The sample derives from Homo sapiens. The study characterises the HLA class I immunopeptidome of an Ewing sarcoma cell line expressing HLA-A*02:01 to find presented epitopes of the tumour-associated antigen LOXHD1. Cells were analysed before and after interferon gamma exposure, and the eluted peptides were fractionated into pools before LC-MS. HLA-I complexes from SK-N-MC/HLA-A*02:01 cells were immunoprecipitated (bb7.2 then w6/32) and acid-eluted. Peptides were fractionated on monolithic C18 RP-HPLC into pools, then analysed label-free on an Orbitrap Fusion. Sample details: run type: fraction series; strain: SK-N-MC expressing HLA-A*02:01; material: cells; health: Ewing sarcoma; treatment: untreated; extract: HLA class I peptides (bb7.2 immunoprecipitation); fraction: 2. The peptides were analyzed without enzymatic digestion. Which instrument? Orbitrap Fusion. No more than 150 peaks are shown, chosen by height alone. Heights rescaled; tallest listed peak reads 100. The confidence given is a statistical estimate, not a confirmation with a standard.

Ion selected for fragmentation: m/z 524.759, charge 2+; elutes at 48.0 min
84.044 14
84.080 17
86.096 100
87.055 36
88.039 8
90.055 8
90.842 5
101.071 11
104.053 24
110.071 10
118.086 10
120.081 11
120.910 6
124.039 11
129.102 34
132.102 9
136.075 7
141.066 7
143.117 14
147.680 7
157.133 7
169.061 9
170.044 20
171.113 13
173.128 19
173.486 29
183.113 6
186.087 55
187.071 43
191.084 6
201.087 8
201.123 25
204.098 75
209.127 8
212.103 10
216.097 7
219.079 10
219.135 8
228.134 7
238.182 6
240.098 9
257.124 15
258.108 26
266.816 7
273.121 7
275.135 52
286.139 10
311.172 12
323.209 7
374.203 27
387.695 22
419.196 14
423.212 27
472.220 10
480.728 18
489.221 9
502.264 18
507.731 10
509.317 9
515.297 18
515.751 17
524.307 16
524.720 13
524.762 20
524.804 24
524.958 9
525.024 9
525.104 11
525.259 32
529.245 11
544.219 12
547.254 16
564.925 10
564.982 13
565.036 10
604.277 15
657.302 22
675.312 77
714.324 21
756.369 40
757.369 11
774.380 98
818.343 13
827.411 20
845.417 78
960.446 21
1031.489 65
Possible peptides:
1. LSMSQGAVANA	0.99
Calculated mass: 1047.5019 Da
Explained intensity: 60%
Bonds covered: 8 of 10
Protein match: RNA-binding protein 14 (RBM14, Q96PK6)
Position in protein: 559-569
Neutral mass: 1047.503 Da
Assignments:
imm. L/I: 86.096
b8: 774.380
b9: 845.417
b7: 675.312
y2: 204.098
y2-H2O: 186.087
y3: 275.135
y2-NH3: 187.071
b8-H2O: 756.369
imm. N: 87.055
y4: 374.203
y3-NH3: 258.108
b2: 201.123
imm. M: 104.053
b7-H2O: 657.302
precursor++: 524.762
b9-H2O: 827.411
a2: 173.128
y6: 502.264
precursor-H2O++: 515.751
b5: 547.254
b6: 604.277
y3-H2O: 257.124
b4: 419.196
internal AV-CO: 143.117
imm. Q-NH3: 84.044
internal AV: 171.113
b8-H2O iso1: 757.369
imm. Q: 101.071
b5-H2O: 529.245
internal SM: 219.079
y1: 90.055
internal SQ: 216.097
internal GAV: 228.134
internal SQG: 273.121
internal SM-CO: 191.084
b2-H2O: 183.113